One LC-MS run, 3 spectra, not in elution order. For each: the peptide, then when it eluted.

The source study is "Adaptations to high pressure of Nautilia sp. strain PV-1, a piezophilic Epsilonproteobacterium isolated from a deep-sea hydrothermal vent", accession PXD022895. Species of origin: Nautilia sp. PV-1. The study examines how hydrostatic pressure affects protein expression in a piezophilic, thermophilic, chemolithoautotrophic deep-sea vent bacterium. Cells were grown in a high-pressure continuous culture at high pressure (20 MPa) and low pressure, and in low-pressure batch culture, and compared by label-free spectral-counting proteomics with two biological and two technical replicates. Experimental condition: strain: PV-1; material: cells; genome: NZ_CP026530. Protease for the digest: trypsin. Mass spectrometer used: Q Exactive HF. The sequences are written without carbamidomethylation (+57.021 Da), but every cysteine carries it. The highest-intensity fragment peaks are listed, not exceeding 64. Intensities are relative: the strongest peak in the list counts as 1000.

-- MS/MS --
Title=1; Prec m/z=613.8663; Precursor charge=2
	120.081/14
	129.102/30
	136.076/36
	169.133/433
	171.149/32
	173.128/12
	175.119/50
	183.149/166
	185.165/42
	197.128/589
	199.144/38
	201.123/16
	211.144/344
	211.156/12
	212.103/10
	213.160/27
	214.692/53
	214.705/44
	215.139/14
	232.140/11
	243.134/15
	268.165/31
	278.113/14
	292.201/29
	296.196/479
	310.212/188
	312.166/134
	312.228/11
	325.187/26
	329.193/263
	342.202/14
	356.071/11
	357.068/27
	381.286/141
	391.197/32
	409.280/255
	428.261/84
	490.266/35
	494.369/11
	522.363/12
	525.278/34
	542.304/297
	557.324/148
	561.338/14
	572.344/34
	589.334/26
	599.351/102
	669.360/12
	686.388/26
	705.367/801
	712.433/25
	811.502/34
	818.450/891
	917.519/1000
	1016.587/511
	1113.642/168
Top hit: IPVVLYNVPGR
Chance of being right: 99%
Other contenders: none close
Peaks accounted for: 136.076 -> Imm-Y | 169.133 -> int PV-28 | 171.149 -> int VV-28 | 175.119 -> y1 | 183.149 -> a2 | 185.165 -> int VL-28 | 197.128 -> int PV | 199.144 -> int VV | 211.144 -> b2 | 213.160 -> int VL | 232.140 -> y2 | 278.113 -> int YN | 292.201 -> b3-18 | 296.196 -> int PVV | 310.212 -> b3 | 312.166 -> y3-17 | 312.228 -> int VVL | 329.193 -> y3 | 381.286 -> a4 | 391.197 -> int LYN | 409.280 -> b4 | 428.261 -> y4 | 490.266 -> int VLYN | 494.369 -> a5 | 522.363 -> b5 | 525.278 -> y5-17 | 542.304 -> y5 | 557.324 -> y10^2 | 572.344 -> int PVVLY | 686.388 -> int PVVLYN | 705.367 -> y6 | 818.450 -> y7 | 917.519 -> y8 | 1016.587 -> y9 | 1113.642 -> y10
Recorded at 116.8 min

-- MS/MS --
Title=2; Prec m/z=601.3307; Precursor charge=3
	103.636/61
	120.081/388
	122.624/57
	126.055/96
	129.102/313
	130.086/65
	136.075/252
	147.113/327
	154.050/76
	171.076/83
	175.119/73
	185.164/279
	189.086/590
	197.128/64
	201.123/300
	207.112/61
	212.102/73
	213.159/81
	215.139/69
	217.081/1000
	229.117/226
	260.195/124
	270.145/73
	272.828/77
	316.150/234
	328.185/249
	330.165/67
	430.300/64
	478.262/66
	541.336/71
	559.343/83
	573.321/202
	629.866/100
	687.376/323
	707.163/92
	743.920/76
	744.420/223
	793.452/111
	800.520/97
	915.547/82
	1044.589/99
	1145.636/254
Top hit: SEVIDITN[Deamidated]EIKEAVIK
Chance of being right: 95%
Other contenders: none close
Peaks accounted for: 129.102 -> y1-18 | 130.086 -> y1-17 | 147.113 -> y1 | 185.164 -> int VI-28 | 189.086 -> a2 | 197.128 -> int IT-18 | 201.123 -> int EV-28 | 213.159 -> int VI | 215.139 -> int IT | 217.081 -> b2 | 229.117 -> int EV | 260.195 -> y2 | 316.150 -> b3 | 328.185 -> int VID | 330.165 -> int DIT | 430.300 -> y4 | 541.336 -> y5-18 | 559.343 -> y5 | 573.321 -> y10^2 | 629.866 -> y11^2 | 687.376 -> y12^2 | 743.920 -> y13^2 | 793.452 -> y14^2 | 800.520 -> y7 | 1044.589 -> y9 | 1145.636 -> y10
Recorded at 135.5 min

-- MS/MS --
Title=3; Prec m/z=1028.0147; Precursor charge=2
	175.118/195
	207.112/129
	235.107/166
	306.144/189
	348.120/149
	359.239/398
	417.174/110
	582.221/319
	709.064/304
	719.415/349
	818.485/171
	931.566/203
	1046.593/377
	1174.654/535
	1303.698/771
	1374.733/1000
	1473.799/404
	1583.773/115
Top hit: SFAEM[Oxidation]VAEQN[Deamidated]LVNFVALR
Chance of being right: 99%
Other contenders: none close
Peaks accounted for: 175.118 -> y1 | 207.112 -> a2 | 235.107 -> b2 | 306.144 -> b3 | 348.120 -> int AEM[Oxidation] | 359.239 -> y3 | 417.174 -> b4-18 | 582.221 -> b5 | 719.415 -> y6 | 818.485 -> y7 | 931.566 -> y8 | 1046.593 -> y9 | 1174.654 -> y10 | 1303.698 -> y11 | 1374.733 -> y12 | 1473.799 -> y13
Recorded at 149.2 min